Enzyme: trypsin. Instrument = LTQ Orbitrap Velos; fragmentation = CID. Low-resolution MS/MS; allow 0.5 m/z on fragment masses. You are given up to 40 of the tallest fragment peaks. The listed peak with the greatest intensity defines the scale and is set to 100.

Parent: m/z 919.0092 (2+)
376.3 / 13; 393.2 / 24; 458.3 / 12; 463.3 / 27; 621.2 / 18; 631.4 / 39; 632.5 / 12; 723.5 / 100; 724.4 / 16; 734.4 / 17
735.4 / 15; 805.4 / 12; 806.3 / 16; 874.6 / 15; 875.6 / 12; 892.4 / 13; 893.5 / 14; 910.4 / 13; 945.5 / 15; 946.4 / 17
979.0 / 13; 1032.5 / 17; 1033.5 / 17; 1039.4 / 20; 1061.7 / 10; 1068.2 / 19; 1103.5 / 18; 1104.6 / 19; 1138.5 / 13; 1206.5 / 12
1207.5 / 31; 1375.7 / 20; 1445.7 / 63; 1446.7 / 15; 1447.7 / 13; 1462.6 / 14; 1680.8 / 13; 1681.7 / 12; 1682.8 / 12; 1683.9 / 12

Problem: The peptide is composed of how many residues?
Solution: 13 residues.

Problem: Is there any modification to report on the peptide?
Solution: Yes. To be listed: a TMT 6/10/11-plex tag on the N-terminus, N-ethylmaleimide on C1 and a TMT 6/10/11-plex tag on K13.

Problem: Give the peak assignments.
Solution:
631.4	y4
1103.5	y10
621.2	b2
734.4	b3
1032.5	y9
874.6	y7
945.5	y8
376.3	y1
892.4	b5
805.4	b4
1206.5	b9
458.3	b1
632.5	y4 isotope

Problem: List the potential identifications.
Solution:
#1 [TMT6plex]-C[Nethylmaleimide]YIASAGADALAK[TMT6plex]	strong